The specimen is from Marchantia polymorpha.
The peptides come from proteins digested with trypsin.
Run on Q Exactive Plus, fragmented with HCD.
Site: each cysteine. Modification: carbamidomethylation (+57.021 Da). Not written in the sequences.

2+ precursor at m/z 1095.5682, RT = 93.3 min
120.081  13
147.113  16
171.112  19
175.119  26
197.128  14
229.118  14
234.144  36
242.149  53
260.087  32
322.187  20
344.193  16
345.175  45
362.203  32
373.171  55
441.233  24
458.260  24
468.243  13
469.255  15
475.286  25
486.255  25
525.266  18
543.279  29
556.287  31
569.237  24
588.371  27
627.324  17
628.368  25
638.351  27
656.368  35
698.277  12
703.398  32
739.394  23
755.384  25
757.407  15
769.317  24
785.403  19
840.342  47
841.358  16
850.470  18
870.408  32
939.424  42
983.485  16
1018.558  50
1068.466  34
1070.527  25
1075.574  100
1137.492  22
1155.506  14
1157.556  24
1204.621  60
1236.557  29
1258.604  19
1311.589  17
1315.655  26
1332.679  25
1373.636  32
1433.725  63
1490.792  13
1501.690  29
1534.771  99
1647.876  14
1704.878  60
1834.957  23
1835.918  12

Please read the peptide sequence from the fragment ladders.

Taking the precursor at m/z 1095.5682 with its charge of 2+, we get a neutral mass of 2189.122 Da.

y ions in order from the C-terminus, measured from water plus a proton (19.018):
y1 147.113: +128.095 = K
y2 234.144: +87.031 = S
y3 362.203: +128.059 = Q
y4 475.286: +113.083 = L/I
y5 588.371: +113.085 = L/I
y6 703.398: +115.027 = D
y7 850.470: +147.072 = F
y9 1018.558: +168.088 = perhaps A + P (order unknown)
y10 1075.574: +57.016 = G
y11 1204.621: +129.047 = E
y12 1332.679: +128.058 = Q
y13 1433.725: +101.046 = T
y14 1534.771: +101.046 = T
y16 1704.878: +170.107 = perhaps A + V, or G + L/I (order unknown)
MH+ exceeds the last y ion by 485.25, corresponding to a gap (residues unknown)

From the N-terminus, the b series, with one proton (1.007) as its origin:
b? 260.087: +259.080 = perhaps C(+57.02) + V, or M + Q (order unknown)
b? 373.171: +113.084 = L/I
b? 486.255: +113.084 = L/I
b? 543.279: +57.024 = G
b? 757.407: +214.128 = perhaps L/I + T (order unknown)

The complement of y 1534.771 lies 113.09 from b 543.279: L/I

Together the steps give <259.080>LLGLTTQEG<168.088>FDLLQSK, with each open stretch written as its mass. Each L may be isoleucine.

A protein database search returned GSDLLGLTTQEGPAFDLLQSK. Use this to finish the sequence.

- GSD: calculated 259.080, observed 259.080
- PA: calculated 168.090, observed 168.088
Calculated mass 2189.122 Da; observed 2189.122 Da.

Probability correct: 99%
Peaks accounted for:
  120.08 F immonium
  147.11 y1
  171.11 int LG
  229.12 int DL
  234.14 y2
  242.15 int LQ
  260.09 b3
  344.19 y3-18
  345.18 y3-17
  362.20 y3
  373.17 b4
  458.26 y4-17
  468.24 b5-18
  475.29 y4
  486.26 b5
  525.27 b6-18
  543.28 b6
  588.37 y5
  638.35 b7-18
  703.40 y6
  739.39 b8-18
  757.41 b8
  850.47 y7
  1018.56 y9
  1075.57 y10
  1204.62 y11
  1315.66 y12-17
  1332.68 y12
  1433.73 y13
  1534.77 y14
  1704.88 y16